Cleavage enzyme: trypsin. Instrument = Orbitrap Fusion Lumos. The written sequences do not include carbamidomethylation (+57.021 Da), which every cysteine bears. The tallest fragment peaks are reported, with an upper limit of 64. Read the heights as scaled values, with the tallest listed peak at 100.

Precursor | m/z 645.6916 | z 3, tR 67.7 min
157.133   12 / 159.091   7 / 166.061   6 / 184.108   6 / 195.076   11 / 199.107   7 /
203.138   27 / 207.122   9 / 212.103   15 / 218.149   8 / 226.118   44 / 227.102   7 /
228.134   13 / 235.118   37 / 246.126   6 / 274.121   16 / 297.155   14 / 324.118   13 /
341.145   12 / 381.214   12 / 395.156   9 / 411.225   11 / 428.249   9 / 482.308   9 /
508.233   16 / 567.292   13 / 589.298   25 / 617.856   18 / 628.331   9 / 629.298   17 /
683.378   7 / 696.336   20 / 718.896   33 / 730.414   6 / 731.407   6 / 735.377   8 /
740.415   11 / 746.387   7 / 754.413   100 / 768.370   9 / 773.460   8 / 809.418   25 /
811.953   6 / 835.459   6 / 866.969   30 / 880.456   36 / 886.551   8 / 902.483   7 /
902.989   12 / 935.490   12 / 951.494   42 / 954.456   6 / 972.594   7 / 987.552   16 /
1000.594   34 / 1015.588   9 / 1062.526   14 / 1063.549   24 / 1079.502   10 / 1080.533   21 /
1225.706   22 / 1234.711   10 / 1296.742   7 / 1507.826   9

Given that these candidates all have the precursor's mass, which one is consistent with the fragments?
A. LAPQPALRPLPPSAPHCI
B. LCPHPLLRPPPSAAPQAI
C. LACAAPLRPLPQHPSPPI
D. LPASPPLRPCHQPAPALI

The peptide is LCPHPLLRPPPSAAPQAI (B). Matches (b and y ions) = 1 for A, 11 for B, 1 for C and 1 for D.

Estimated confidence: high, 99%
Fragment ions: y8 = 754.413, b13++ = 718.896, b16++ = 866.969, y2 = 203.138, b8 = 987.552, b4 = 508.233, b2 = 274.121, int APQ = 297.155, y17-NH3++ = 902.989, y4-NH3 = 411.225, b14 = 1507.826, y4 = 428.249, b17++ = 902.483, b12++ = 683.378, a2 = 246.126